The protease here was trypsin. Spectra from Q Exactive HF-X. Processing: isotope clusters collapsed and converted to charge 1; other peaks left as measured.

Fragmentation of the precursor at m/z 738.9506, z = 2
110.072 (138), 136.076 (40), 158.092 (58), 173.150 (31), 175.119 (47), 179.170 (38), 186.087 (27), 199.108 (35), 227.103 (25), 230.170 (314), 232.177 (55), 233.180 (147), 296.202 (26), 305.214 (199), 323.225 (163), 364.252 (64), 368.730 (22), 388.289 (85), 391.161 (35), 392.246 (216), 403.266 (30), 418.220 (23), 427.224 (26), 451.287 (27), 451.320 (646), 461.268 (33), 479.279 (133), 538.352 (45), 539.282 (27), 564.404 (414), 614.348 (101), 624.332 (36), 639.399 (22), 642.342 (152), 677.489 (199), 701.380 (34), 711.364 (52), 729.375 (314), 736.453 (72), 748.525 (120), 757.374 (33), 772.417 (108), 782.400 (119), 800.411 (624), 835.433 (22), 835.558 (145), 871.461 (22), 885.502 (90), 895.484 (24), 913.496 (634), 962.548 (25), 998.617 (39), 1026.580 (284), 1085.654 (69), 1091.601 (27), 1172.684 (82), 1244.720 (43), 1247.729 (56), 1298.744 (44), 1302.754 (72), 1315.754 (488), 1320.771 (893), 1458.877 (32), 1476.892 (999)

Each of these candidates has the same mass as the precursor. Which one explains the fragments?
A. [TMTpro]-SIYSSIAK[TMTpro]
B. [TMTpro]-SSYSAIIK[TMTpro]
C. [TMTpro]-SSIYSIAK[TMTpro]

Answer: B, [TMTpro]-SSYSAIIK[TMTpro]. Per candidate, the matched b and y ions number 4 for A, 14 for B and 7 for C.

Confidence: 0.99
Explained peaks: 451.32 -> y1; 564.40 -> y2; 677.49 -> y3; 748.53 -> y4; 835.56 -> y5; 998.62 -> y6; 1085.65 -> y7; 392.25 -> b1; 479.28 -> b2; 642.34 -> b3; 729.38 -> b4; 800.41 -> b5; 913.50 -> b6; 1026.58 -> b7; 461.27 -> b2-H2O; 624.33 -> b3-H2O; 711.36 -> b4-H2O; 782.40 -> b5-H2O; 895.48 -> b6-H2O; 364.25 -> a1; 451.29 -> a2; 614.35 -> a3; 701.38 -> a4; 772.42 -> a5; 885.50 -> a6; 1476.89 -> parent; 136.08 -> Imm-Y; 305.21 -> intact tag